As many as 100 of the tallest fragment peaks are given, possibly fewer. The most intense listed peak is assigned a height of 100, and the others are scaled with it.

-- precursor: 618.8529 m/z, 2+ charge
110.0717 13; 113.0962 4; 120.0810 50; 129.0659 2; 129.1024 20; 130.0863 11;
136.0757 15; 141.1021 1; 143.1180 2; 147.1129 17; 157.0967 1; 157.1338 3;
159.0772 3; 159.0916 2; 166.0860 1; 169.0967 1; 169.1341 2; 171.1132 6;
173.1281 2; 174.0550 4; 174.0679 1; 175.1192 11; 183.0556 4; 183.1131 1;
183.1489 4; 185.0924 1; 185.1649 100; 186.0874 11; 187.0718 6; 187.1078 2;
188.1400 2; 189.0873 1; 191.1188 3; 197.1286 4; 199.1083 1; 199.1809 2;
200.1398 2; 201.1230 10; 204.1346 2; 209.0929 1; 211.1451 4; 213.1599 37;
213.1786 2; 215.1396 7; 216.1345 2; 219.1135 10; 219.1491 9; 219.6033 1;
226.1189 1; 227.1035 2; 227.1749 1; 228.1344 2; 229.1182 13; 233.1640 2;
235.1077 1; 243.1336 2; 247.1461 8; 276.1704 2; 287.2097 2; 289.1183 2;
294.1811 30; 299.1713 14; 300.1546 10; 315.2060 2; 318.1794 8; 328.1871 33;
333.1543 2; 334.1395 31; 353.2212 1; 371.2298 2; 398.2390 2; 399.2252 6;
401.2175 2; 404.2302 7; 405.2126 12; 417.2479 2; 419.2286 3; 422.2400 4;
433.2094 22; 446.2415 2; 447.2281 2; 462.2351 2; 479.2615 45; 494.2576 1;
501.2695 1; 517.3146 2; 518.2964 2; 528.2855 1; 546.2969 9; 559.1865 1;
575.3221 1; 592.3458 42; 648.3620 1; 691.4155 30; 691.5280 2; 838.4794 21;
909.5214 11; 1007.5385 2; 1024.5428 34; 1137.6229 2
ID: VLDAFVLGQFK - very high
Modifications: none | Precursor error: -0.1 ppm | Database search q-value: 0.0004 | Observed mass: 1235.691 Da | Order not shown by the fragments: none
Fragment ions:
- imm F, 120.0810
- y1-H2O, 129.1024
- y1-NH3, 130.0863
- LG-CO internal, 143.1180
- y1, 147.1129
- DA-CO internal, 159.0772
- LG internal, 171.1132
- a2, 185.1649
- GQ internal, 186.0874
- DA internal, 187.0718
- AF-CO internal, 191.1188
- LD-CO internal, 201.1230
- b2, 213.1599
- AF internal, 219.1135
- FV-CO internal, 219.1491
- LD internal, 229.1182
- FV internal, 247.1461
- y2-H2O, 276.1704
- y2, 294.1811
- LGQ internal, 299.1713
- LDA internal, 300.1546
- AFV internal, 318.1794
- b3, 328.1871
- GQF internal, 333.1543
- DAF internal, 334.1395
- a4, 371.2298
- VLGQ internal, 398.2390
- b4, 399.2252
- y3-H2O, 404.2302
- y3-NH3, 405.2126
- FVLG internal, 417.2479
- y3, 422.2400
- DAFV internal, 433.2094
- LGQF internal, 446.2415
- y4-NH3, 462.2351
- y4, 479.2615
- a5, 518.2964
- b5-H2O, 528.2855
- b5, 546.2969
- y5-NH3, 575.3221
- y5, 592.3458
- y6, 691.4155
- y7, 838.4794
- y8, 909.5214
- y9, 1024.5428
- y10, 1137.6229

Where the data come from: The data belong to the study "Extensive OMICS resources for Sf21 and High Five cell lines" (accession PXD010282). Species in the dataset: Spodoptera frugiperda and Trichoplusia ni. Recorded for this sample: strain: Sf21; material: cells; extract: tryptic peptides, high pH reversed-phase prefractionated; method: MaxQuant Andromeda peak list, HCD FTMS. The peptides come from proteins digested with trypsin. These are deconvoluted peaks, so an ion of higher charge, the precursor included, can appear at its 1+ m/z.